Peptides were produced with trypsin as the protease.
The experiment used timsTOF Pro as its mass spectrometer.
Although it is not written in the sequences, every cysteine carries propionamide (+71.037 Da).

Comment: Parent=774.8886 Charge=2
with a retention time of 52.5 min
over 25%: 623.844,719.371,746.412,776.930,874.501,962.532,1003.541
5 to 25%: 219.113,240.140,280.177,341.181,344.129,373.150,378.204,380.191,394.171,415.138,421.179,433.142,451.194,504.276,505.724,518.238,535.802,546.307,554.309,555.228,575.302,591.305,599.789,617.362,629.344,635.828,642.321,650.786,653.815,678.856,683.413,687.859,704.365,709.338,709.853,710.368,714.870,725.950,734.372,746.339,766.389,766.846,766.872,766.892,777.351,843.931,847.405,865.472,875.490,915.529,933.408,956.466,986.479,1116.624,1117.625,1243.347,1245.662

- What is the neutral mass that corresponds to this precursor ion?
  First m/z − 1.00728, then × 2: 1547.763 Da.

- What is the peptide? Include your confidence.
  CEELEKEISELR, probability 99%

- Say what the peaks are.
  746.412 (y6), 874.501 (y7), 1003.541 (y8), 433.142 (b3), 1117.625 (y9+i), 1116.624 (y9), 1245.662 (y10), 617.362 (y5), 504.276 (y4), 678.856 (y11-H2O(2+)), 687.859 (y11(2+))

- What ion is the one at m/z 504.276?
  Peak at m/z 504.276, assigned y4: the last 4 residues (SELR), charge 1+.

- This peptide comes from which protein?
  Protein Hook homolog 3 (HOOK3, Q86VS8), residues 272 to 283.

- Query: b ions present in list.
  b3.